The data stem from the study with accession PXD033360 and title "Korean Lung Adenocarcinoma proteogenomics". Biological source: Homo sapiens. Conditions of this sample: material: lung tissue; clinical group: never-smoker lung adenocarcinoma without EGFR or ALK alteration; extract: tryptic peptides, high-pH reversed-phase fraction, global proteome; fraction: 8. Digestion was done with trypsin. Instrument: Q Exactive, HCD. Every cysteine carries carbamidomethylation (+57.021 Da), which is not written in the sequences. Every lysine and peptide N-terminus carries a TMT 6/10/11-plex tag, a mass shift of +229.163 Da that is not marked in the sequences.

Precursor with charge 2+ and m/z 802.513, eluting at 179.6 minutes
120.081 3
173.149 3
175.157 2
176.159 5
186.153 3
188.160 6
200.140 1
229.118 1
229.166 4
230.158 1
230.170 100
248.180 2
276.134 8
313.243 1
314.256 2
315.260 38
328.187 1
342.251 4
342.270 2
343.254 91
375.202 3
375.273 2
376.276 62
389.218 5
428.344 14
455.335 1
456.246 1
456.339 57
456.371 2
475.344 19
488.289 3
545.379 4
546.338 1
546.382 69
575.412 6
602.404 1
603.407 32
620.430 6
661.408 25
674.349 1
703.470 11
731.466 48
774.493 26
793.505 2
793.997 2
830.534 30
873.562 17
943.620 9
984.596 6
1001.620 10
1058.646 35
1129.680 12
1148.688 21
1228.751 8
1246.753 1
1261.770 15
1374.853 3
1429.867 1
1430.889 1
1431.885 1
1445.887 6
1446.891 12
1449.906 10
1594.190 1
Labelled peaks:
376.28 → y1
475.34 → y2
546.38 → y3
661.41 → y4
774.49 → y5
873.56 → y6
1001.62 → y7
1148.69 → y8
1261.77 → y9
343.25 → b1
456.34 → b2
603.41 → b3
731.47 → b4
830.53 → b5
943.62 → b6
1058.65 → b7
1129.68 → b8
1228.75 → b9
984.60 → y7-17
315.26 → a1
428.34 → a2
575.41 → a3
703.47 → a4
793.51 → precursor-18(2+)
794.00 → precursor-17(2+)
229.12 → internal-LD
276.13 → internal-FQ
328.19 → internal-VLD
375.20 → internal-FQV
389.22 → internal-IFQ
456.25 → internal-QVLD
488.29 → internal-IFQV
120.08 → F immonium
230.17 → intact tag
Call: LIFQVLDAVK, secure, 99%
Modifications: only the fixed ones | Calculated mass: 1603.0115 Da | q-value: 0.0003 | Source protein: Calcium/calmodulin-dependent protein kinase type 1 (CAMK1, Q14012) | Neutral mass: 1603.011 Da | Residues whose order the peaks leave open: none